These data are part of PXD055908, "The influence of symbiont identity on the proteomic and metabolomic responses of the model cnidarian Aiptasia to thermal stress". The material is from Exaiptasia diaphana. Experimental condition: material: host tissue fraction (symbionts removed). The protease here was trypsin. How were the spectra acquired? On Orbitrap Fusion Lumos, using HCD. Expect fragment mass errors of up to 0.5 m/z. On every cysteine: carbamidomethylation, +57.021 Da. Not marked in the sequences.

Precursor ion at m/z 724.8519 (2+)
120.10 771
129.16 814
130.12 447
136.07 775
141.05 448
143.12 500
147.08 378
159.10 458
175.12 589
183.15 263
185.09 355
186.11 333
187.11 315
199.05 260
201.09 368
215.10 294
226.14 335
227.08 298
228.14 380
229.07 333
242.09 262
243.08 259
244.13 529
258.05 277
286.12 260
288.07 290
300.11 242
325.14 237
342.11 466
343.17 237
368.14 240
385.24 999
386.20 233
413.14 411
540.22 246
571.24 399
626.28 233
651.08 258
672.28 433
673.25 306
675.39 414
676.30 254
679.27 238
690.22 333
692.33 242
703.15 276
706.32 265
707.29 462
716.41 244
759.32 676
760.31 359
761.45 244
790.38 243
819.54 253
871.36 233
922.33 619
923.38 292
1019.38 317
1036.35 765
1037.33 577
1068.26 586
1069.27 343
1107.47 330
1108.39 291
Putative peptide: (ac)-ANNANYSTWPIR
Match confidence: 0.99
Mods: acetylation on the N-terminus
Elemental formula: C64H93N19O20
Precursor mass error: +3.3 ppm
Matched intensity: 42%
Bond coverage: 10 of 11
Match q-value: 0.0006
From protein: START domain-containing protein (A0A913YAM3)
Location: 2-13
Observed mass: 1447.689 Da
Fragment annotation: 175.12 y_1 +R, 288.07 y_2 +I, 385.24 y_3 +P, 571.24 y_4 +W, 672.28 y_5 +T, 759.32 y_6 +S, 922.33 y_7 +Y, 1036.35 y_8 +N, 1107.47 y_9 +A, 228.14 b_2 +(ac)-AN, 342.11 b_3 +N, 413.14 b_4 +A, 690.22 b_6 +NY, 368.14 y_3-17, 325.14 b_3-17, 136.07 imm Y, 159.10 imm W, 386.20 y_3 M+1, 760.31 y_6 M+1, 923.38 y_7 M+1, 1037.33 y_8 M+1, 1108.39 y_9 M+1